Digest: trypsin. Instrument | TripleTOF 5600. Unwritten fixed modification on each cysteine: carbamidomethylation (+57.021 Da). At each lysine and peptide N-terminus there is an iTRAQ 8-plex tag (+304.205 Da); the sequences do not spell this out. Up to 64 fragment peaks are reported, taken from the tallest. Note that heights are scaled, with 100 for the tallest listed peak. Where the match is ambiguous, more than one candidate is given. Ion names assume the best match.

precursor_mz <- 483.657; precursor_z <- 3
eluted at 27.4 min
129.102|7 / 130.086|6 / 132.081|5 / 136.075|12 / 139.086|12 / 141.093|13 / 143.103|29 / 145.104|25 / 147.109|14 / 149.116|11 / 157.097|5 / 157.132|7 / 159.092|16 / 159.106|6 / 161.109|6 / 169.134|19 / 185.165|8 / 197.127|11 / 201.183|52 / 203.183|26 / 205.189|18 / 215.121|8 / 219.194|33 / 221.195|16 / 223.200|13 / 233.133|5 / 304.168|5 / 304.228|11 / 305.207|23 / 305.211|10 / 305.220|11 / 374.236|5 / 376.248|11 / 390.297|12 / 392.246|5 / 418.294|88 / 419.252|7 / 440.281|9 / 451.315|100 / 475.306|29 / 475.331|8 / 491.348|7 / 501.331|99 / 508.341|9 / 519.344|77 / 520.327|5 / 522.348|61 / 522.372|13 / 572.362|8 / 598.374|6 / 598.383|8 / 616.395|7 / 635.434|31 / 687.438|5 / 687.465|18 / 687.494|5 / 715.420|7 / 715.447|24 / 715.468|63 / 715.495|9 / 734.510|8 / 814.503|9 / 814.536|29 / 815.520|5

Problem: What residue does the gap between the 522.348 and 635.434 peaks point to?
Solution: Subtraction gives 113.086, which matches the residue mass of leucine or isoleucine (L/I) (113.084).

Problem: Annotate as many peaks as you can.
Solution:
- y(1) +K, 451.315
- y(2) +A, 522.348
- y(3) +L, 635.434
- y(4) +V, 734.510
- b(1) +L, 418.294
- b(2) +T, 519.344
- b(3) +P, 616.395
- b(4) +V, 715.468
- b(5) +V, 814.536
- b(2)-H2O, 501.331
- b(3)-H2O, 598.383
- a(1), 390.297
- a(2), 491.348
- a(4), 687.465
- int PV-CO, 169.134
- int PV, 197.127
- intact tag, 305.211

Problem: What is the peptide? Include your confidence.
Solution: LTPVVLAK
Conf.: near certain, 99%
Close rivals: none

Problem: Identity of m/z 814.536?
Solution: m/z 814.536 is assigned as b(5), that is, the first 5 residues (LTPVV), charge 1+.